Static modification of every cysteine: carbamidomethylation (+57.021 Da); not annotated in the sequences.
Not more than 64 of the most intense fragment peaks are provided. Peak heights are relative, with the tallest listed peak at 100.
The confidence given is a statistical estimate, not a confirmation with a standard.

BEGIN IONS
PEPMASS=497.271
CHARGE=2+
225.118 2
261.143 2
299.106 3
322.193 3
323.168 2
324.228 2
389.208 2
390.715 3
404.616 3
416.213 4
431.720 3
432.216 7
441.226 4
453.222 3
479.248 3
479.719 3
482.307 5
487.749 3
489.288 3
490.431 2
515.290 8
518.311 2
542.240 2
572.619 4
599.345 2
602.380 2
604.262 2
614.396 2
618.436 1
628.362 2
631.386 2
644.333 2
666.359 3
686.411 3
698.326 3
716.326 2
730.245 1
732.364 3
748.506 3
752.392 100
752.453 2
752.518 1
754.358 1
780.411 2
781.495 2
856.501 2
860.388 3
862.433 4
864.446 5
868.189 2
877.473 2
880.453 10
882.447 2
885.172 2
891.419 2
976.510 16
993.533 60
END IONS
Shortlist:
1. IQSEK[hydroxyisobutyryl]FR (more likely than not)
Measured neutral mass: 992.527 Da
Interpreted peaks: y2 at 322.193; y5 at 752.392; y6 at 880.453; y3-H2O at 518.311; y6-H2O at 862.433; y6-H2O(2+) at 431.720; y6-NH3(2+) at 432.216; precursor at 993.533

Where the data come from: The sample was taken from Mus musculus. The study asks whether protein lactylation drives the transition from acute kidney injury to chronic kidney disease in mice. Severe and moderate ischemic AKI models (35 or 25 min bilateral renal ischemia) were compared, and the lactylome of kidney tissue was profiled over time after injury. The sample: material: kidney. Proteins were digested with trypsin. Data were collected on timsTOF Pro. Processing: isotope clusters collapsed and converted to charge 1; other peaks left as measured.